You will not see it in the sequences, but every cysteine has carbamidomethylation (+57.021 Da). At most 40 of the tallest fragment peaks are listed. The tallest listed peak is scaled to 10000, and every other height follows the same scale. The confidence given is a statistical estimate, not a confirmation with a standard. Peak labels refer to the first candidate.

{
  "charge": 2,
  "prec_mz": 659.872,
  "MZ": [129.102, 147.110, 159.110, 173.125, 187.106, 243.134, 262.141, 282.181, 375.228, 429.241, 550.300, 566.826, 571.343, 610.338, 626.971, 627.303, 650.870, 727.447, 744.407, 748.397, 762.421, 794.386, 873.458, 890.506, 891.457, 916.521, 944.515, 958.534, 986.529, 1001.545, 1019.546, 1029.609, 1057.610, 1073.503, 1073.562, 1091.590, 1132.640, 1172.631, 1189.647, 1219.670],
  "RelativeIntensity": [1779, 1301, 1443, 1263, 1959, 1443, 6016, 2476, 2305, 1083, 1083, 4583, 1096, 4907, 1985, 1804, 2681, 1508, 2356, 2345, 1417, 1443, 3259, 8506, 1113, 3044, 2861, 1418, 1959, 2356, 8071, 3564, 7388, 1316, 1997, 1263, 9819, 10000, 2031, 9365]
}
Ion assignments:
* 262.141 = y2
* 375.228 = y3
* 571.343 = y5
* 727.447 = y6
* 890.506 = y7
* 1019.546 = y8
* 1132.640 = y9
* 566.826 = y9^2
* 1219.670 = y10
* 610.338 = y10^2
* 187.106 = b2
* 429.241 = b4
* 748.397 = b6
* 944.515 = b8
* 1057.610 = b9
* 1172.631 = b10
* 129.102 = y1-H2O
* 1001.545 = y8-H2O
* 282.181 = b3-H2O
* 159.110 = a2
* 916.521 = a8
* 1029.609 = a9
* 650.870 = parent-H2O^2
* 243.134 = internal LE
Sequence: VSLEYRPVIDK [confident, 99%]
Mods: none; Monoisotopic mass: 1317.7293 Da; Intensity explained: 79%; Bond coverage: 9 of 10; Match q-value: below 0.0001

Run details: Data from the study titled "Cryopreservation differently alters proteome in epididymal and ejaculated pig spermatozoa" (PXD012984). Biological source: Sus scrofa domesticus. The sample: material: spermatozoa. Cleavage enzyme: trypsin. MS instrument: TripleTOF 5600.